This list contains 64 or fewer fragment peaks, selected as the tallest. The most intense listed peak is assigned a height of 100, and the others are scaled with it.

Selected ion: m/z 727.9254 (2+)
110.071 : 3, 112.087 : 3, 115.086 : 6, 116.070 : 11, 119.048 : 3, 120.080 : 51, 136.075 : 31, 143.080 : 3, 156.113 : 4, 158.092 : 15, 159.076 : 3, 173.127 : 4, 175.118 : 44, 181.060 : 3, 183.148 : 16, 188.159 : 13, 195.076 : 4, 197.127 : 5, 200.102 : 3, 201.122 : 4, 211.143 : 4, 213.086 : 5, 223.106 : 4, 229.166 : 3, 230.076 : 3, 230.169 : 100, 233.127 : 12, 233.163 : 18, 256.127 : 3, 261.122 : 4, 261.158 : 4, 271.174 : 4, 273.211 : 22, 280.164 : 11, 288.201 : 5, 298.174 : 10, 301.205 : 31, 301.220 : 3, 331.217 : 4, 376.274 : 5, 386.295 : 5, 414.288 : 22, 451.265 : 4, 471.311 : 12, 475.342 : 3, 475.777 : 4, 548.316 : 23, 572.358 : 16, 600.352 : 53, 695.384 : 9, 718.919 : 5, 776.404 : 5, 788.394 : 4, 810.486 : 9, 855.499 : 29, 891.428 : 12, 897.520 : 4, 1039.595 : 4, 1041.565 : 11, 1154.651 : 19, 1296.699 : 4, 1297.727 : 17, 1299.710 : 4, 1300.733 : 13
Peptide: [TMT6plex]-ALGEPLSAAQLR
Conf.: 99%
Chemical formula: C61[13C]4H112N17[15N]O19 | Calculated mass: 1453.8456 Da | Precursor error: -6.4 ppm | Share of listed intensity explained: 56% | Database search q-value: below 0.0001
Ions assigned:
- immonium R-NH3, 112.087
- y1-NH3, 158.092
- y1, 175.118
- whole tag, 230.169
- y2-NH3, 271.174
- a1, 273.211
- int(PLS-H2O), 280.164
- y2, 288.201
- int(PLS), 298.174
- b1, 301.205
- a2, 386.295
- b2, 414.288
- b3, 471.311
- a4, 572.358
- b4, 600.352
- prec-H2O 2+, 718.919
- b6, 810.486
- y8, 855.499
- b7, 897.520
- b9, 1039.595
- y10, 1041.565
- y11, 1154.651

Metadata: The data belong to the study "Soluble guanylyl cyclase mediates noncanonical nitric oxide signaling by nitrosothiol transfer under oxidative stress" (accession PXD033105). The study's record names Mus musculus and Rattus norvegicus. The protease here was trypsin. Recorded on Q Exactive HF.